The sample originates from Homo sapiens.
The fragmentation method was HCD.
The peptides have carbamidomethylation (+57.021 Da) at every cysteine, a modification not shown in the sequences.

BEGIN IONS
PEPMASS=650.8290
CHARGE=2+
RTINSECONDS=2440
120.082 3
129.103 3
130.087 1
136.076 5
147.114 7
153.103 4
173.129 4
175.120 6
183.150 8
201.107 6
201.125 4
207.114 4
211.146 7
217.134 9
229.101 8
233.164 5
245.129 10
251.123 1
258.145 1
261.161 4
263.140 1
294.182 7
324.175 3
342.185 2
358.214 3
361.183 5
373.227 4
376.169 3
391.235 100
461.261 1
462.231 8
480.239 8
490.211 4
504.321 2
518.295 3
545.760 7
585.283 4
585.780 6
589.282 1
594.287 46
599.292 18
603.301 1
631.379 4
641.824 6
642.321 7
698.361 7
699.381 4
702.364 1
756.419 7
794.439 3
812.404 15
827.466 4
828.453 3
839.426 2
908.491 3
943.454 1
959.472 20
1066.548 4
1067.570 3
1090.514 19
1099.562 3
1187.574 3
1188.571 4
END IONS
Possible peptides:
1. LPMFNVHTGER	confident, 99%
Calculated monoisotopic mass: 1299.6394 Da; Precursor mass error: +3.1 ppm; Matched intensity: 52%; Backbone bonds with an ion: 9 of 10; Protein match: Alpha-sarcoglycan (SGCA, Q16586); Protein positions: 360-370
Annotated peaks: 175.12 y1 +R, 361.18 y3 +GE, 462.23 y4 +T, 599.29 y5 +H, 698.36 y6 +V, 812.40 y7 +N, 959.47 y8 +F, 480.24 y8²⁺, 1090.51 y9 +M, 545.76 y9²⁺, 1187.57 y10 +P, 594.29 y10²⁺, 211.15 b2 +LP, 342.19 b3 +M, 603.30 b5 +FN, 702.36 b6 +V, 839.43 b7 +H, 585.78 y10-NH3²⁺, 324.18 b3-H2O, 585.28 b5-H2O, 183.15 a2, 641.82 precursor-H2O²⁺, 642.32 precursor-NH3²⁺, 201.11 int. PM-CO, 229.10 int. PM, 376.17 int. PMF, 490.21 int. PMFN, 589.28 int. PMFNV, 120.08 immonium F, 1188.57 y10 isotope